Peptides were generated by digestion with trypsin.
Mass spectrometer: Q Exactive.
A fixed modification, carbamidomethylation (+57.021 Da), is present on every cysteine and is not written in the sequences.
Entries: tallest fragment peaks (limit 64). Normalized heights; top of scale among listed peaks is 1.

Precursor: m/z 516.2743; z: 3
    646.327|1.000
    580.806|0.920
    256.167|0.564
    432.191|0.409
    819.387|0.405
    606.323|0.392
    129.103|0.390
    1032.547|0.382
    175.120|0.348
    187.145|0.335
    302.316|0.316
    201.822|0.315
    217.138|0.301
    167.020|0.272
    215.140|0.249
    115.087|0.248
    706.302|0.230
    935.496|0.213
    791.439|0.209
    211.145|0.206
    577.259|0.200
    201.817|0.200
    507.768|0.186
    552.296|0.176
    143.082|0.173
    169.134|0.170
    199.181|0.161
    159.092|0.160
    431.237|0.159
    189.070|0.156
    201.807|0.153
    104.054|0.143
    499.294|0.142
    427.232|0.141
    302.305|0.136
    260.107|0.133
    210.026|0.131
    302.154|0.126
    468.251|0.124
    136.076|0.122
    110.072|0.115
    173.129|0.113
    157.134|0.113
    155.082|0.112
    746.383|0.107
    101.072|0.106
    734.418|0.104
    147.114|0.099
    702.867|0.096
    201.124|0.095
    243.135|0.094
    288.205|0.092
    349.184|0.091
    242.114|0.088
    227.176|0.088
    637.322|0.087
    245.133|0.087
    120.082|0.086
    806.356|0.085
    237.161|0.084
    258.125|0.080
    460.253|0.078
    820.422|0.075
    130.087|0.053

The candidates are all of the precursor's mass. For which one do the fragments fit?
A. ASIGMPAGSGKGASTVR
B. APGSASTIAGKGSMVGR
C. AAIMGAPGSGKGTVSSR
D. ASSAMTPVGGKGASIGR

C, sequence AAIMGAPGSGKGTVSSR. Per candidate, the matched b and y ions number 3 for A, 1 for B, 14 for C and 1 for D.

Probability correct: 99%
Matched peaks: y1 at 175.120 | y3 at 349.184 | y6 at 606.323 | y7 at 734.418 | y8 at 791.439 | y10 at 935.496 | y10²⁺ at 468.251 | y11 at 1032.547 | y12²⁺ at 552.296 | y13²⁺ at 580.806 | y14²⁺ at 646.327 | y15²⁺ at 702.867 | b2 at 143.082 | b3 at 256.167 | y11-H2O²⁺ at 507.768 | y14-H2O²⁺ at 637.322 | a2 at 115.087 | int(PG) at 155.082 | int(TV-CO) at 173.129 | int(MG) at 189.070 | int(TV) at 201.124 | int(IM-CO) at 217.138 | int(PGS) at 242.114 | int(IM) at 245.133 | int(MGA) at 260.107 | int(IMG) at 302.154 | int(PGSGK) at 427.232 | M immonium at 104.054